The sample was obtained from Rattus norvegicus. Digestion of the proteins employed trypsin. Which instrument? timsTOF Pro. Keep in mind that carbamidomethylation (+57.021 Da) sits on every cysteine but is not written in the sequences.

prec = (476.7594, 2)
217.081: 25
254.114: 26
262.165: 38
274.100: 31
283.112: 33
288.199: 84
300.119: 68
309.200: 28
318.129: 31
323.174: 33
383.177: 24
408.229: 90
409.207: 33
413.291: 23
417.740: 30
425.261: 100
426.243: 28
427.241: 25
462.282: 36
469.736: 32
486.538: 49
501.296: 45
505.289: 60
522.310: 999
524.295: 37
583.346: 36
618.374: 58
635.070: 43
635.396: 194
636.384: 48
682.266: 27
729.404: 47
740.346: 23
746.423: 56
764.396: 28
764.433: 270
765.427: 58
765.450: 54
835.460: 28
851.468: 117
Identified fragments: y2 +LR 288.20 | y3 +H 425.26 | y4 +P 522.31 | y5 +L 635.40 | y6 +E 764.43 | y7 +S 851.47 | y7++ 426.24 | b3 +TSE 318.13 | y3-NH3 408.23 | y4-NH3 505.29 | y5-NH3 618.37 | y6-H2O 746.42 | b3-H2O 300.12 | internal SE 217.08
Proposed sequence: TSELPHLR
Reliability: 99%
Alternative assignments: nothing close
Modified residues: none; Formula: C41H69N13O13; Bond coverage: 6 of 7; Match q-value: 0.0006; Protein match: Unconventional myosin-Va (Myo5a, Q9QYF3); Position in protein: 56-63; Organism: Rattus norvegicus; Observed mass: 951.504 Da